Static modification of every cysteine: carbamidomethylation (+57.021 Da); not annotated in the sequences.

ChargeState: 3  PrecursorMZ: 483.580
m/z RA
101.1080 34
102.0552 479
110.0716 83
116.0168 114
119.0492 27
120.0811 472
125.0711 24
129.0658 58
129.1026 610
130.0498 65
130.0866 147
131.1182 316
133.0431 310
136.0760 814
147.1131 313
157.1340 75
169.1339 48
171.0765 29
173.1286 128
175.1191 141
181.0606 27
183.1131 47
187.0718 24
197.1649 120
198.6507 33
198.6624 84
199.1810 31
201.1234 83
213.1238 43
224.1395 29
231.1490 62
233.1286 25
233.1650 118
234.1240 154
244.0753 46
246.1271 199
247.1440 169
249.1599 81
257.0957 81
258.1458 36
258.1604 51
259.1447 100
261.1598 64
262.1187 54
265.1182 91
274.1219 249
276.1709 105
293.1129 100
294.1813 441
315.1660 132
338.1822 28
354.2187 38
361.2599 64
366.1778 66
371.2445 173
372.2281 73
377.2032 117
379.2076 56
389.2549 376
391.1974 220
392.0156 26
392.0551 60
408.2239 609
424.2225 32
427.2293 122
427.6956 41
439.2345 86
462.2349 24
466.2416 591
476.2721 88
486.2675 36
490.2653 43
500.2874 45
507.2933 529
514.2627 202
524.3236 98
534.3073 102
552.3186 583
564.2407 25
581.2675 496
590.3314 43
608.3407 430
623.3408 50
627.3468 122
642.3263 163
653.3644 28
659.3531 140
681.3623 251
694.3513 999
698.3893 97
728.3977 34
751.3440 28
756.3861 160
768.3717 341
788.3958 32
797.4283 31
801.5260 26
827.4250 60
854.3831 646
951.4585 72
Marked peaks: {"147.1131": "y1", "294.1813": "y2", "408.2239": "y3", "507.2933": "y4", "608.3407": "y5", "768.3717": "y6", "276.1709": "b2", "389.2549": "b3", "552.3186": "b4", "681.3623": "b5", "129.1026": "y1-H2O", "130.0866": "y1-NH3", "391.1974": "y3-NH3", "490.2653": "y4-NH3", "590.3314": "y5-H2O", "751.3440": "y6-NH3", "258.1604": "b2-H2O", "259.1447": "b2-NH3", "371.2445": "b3-H2O", "372.2281": "b3-NH3", "534.3073": "b4-H2O", "101.1080": "a1", "361.2599": "a3", "524.3236": "a4", "653.3644": "a5", "315.1660": "internal TVN", "424.2225": "internal FIY", "462.2349": "internal TVNF", "102.0552": "imm. E", "120.0811": "imm. F", "133.0431": "imm. C(cam)", "136.0760": "imm. Y"}
Best hit: KFIYECTVNFK
Estimated probability: 0.99
Modifications: only the fixed ones | Calculated monoisotopic mass: 1447.7170 Da | Backbone bonds with an ion: 9 of 10 | Order taken from the database: K1-F2
Probably co-isolated: VREELEAFVTEK (3+, m/z 483.92): y3 377.2032, y4 476.2721, b4 514.2627, y5 623.3408, b5 627.3468, b6 756.3861, b7 827.4250

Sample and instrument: Experimental condition: organism: Treponema phagedenis; material: cell pellet. Enzyme used for proteolysis: trypsin. Source instrument: Q Exactive.